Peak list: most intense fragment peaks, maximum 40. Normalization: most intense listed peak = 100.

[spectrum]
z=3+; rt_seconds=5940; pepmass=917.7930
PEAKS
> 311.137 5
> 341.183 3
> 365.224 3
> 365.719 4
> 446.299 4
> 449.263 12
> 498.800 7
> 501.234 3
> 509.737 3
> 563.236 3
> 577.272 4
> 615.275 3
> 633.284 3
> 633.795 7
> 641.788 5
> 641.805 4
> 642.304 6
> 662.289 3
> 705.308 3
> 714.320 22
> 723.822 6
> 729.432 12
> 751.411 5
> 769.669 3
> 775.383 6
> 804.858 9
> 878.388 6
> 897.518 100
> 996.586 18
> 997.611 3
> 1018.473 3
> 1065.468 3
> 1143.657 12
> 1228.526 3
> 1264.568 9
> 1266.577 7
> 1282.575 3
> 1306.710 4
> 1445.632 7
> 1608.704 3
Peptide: VTSASTDLQDYTYYFVPAPWLSVK
ID confidence: good
Modified residues: none
Cleavages seen: 10 of 23
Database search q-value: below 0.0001
Protein match: AP-2 complex subunit alpha-2 (AP2A2, O94973)
Peptide ends: one end was not made by the enzyme
Peak labels:
446.299  y4
729.432  y6
365.224  y6^2+
897.518  y8
449.263  y8^2+
996.586  y9
498.800  y9^2+
1143.657  y10
1306.710  y11
662.289  b7
775.383  b8
1018.473  b10
1282.575  b12
1445.632  b13
1608.704  b14
341.183  b4-H2O
1264.568  b12-H2O
311.137  internal-YF

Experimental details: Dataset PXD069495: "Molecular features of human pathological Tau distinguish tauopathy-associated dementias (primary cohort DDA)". The biological material was derived from Homo sapiens. Experimental condition: material: cerebral cortex; clinical group: chronic traumatic encephalopathy; extract: sarkosyl-insoluble fraction. Digest: trypsin. Acquired on timsTOF Pro.